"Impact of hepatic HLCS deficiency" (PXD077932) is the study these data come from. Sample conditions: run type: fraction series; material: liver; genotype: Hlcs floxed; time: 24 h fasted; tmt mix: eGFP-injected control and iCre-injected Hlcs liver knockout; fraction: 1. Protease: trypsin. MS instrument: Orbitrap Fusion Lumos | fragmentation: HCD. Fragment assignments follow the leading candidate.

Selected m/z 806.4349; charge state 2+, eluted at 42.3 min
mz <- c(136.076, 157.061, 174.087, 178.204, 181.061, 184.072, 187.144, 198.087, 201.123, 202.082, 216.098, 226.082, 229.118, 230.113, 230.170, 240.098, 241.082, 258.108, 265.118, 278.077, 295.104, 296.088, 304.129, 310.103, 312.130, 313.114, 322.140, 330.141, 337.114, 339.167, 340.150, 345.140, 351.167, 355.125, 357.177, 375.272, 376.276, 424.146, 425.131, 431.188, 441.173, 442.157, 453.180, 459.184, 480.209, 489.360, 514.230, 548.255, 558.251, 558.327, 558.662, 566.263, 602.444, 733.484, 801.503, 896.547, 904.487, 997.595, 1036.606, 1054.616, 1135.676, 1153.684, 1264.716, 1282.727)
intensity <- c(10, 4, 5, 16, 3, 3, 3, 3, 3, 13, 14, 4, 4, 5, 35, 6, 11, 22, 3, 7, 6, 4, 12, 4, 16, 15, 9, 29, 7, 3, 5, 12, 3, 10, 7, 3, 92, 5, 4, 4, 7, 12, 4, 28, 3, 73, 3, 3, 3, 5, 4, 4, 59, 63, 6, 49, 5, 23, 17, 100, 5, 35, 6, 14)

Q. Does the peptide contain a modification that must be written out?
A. Yes - a TMT 6/10/11-plex tag on K12.

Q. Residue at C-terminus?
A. K, lysine.

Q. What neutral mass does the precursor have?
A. With 1.00728 as the proton mass, (m/z − 1.00728) × 2 = 1610.855 Da.

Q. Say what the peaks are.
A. 136.076: imm(Y); 174.087: a2; 184.072: b2-H2O; 198.087: int(SQ-H2O); 201.123: int(EV-CO); 202.082: b2; 216.098: int(SQ); 229.118: int(EV); 230.113: int(QE-CO); 230.170: intact tag; 240.098: int(QE-H2O); 258.108: int(QE); 265.118: int(TY); 304.129: int(GTY-H2O); 312.130: b3-H2O; 313.114: b3-NH3; 322.140: int(GTY); 330.141: b3; 339.167: int(QEV-H2O); 345.140: int(SQE); 357.177: int(QEV); 376.276: y1; 431.188: a4; 441.173: b4-H2O; 442.157: b4-NH3; 453.180: int(GTYM); 459.184: b4; 489.360: y2; 558.251: b5; 602.444: y3; 733.484: y4; 896.547: y5; 997.595: y6; 1036.606: y7-H2O; 1054.616: y7; 1135.676: y8-H2O; 1153.684: y8; 1264.716: y9-H2O; 1282.727: y9

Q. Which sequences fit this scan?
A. NSQEVGTYMLLK(tmt)
Match probability: 99%

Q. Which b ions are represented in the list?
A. b2, b3, b4 and b5.

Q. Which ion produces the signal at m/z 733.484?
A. Assignment for m/z 733.484: y4, i.e. the last 4 residues (MLLK), charge 1+.

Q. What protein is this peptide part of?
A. Alanine--glyoxylate aminotransferase 2, mitochondrial (Agxt2, Q3UEG6), residues 405 to 416.